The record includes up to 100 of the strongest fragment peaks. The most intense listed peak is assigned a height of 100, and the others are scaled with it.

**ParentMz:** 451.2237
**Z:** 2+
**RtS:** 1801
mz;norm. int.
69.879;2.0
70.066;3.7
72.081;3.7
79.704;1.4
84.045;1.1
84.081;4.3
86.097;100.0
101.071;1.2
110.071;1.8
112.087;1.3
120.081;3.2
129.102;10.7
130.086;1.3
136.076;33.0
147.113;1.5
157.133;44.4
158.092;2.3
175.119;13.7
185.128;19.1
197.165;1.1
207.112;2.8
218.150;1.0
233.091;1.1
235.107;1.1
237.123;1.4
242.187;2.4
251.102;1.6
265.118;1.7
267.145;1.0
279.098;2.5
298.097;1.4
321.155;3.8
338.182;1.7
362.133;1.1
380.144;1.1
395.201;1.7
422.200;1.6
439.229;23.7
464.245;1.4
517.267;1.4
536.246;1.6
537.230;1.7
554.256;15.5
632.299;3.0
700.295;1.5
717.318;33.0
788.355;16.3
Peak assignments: 86.097 -> imm(L/I); 157.133 -> a2; 717.318 -> y5; 136.076 -> imm(Y); 439.229 -> y3; 185.128 -> b2; 788.355 -> y6; 554.256 -> y4; 175.119 -> y1; 321.155 -> y2-NH3; 207.112 -> int. AY-CO; 279.098 -> int. YD; 158.092 -> y1-NH3; 265.118 -> int. TY; 537.230 -> y4-NH3; 338.182 -> y2; 536.246 -> y4-H2O; 251.102 -> int. YD-CO; 422.200 -> y3-NH3; 700.295 -> y5-NH3; 237.123 -> int. TY-CO; 112.087 -> imm(R-NH3); 380.144 -> int. YDT; 362.133 -> int. YDT-H2O; 235.107 -> int. AY
Interpretation: LAYDTYR (prob. 0.99)
Modifications: none
Molecular formula: C41H60N10O13
Calculated mass: 900.4341 Da
Precursor error: -1.4 ppm
Explained intensity: 86%
Backbone bonds with an ion: 6 of 6
Residues the ladder does not order: none

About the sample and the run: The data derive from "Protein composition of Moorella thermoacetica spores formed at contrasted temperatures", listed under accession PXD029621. Species: Moorella thermoacetica ATCC 39073. Recorded for this sample: strain: ATCC 39073; material: spores; treatment: sporulation at 55 °C; medium: meat liver agar; extract: total spore protein extract. Digestion of the proteins employed trypsin. Instrument: Exactive Plus; fragmentation: HCD.